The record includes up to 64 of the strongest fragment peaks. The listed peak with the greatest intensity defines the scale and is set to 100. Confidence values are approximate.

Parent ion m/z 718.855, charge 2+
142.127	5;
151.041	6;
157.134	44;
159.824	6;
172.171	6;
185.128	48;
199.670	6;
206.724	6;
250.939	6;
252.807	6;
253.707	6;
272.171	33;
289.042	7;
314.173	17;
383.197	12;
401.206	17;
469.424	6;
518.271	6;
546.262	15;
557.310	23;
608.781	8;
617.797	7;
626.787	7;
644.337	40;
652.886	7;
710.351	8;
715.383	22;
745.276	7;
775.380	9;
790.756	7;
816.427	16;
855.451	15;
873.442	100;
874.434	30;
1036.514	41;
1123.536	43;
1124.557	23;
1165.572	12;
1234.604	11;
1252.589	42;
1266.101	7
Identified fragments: 157.134 (a2), 185.128 (b2), 272.171 (y2), 314.173 (b3), 383.197 (b4-H2O), 401.206 (b4), 546.262 (b5-H2O), 557.310 (y4), 617.797 (y11-H2O^2+), 626.787 (y11^2+), 644.337 (y5), 710.351 (p-NH3^2+), 715.383 (y6), 775.380 (b8-H2O), 816.427 (y7), 855.451 (y8-H2O), 873.442 (y8), 1036.514 (y9), 1123.536 (y10), 1252.589 (y11)
Suggested sequence: AIESYGTASGK(succ)PR
Probability correct: 0.99
Modifications: succinylation on K11
Formula: C61H97N17O23
Monoisotopic mass: 1435.6943 Da
Explained intensity: 75%
Cleavages seen: 9 of 12
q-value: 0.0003
Protein: Peptidyl-prolyl cis-trans isomerase C, mitochondrial (CPR3, P25719)
Position in protein: 159-171
Organism: Saccharomyces cerevisiae
Observed mass: 1435.695 Da
Order not shown by the fragments: A1-I2, G10-K11, P12-R13

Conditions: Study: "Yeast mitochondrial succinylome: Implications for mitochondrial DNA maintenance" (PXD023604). Sample species: Saccharomyces cerevisiae. Sample details: material: mitochondria (mitoplasts); genotype: wild type; extract: anti-succinyllysine enrichment. Protein digestion was performed with trypsin. Peptides were fragmented with HCD and the spectra were recorded on LTQ Orbitrap Elite.